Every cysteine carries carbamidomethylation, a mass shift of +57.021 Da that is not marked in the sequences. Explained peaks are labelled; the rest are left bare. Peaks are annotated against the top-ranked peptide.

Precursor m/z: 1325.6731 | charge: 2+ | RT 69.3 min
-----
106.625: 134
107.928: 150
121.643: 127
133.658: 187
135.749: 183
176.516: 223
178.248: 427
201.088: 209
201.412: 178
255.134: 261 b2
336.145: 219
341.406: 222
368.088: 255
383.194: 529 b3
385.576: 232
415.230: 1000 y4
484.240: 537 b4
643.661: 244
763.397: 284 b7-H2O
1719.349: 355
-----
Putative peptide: [+26.0157]-LDQTPTVAAIAAFQDYLDLYPNGK
Est. probability: 0.40
Observed mass: 2649.332 Da

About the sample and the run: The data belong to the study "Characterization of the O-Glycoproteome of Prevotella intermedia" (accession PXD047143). The origin of the sample is Prevotella intermedia ATCC 25611 = DSM 20706. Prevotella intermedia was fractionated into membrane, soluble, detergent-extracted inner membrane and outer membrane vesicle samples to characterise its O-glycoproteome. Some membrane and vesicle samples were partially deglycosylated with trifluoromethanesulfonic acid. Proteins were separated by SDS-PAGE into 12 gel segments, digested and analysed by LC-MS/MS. Protein digestion was performed with trypsin. Tandem mass spectra were obtained on Orbitrap Fusion Lumos.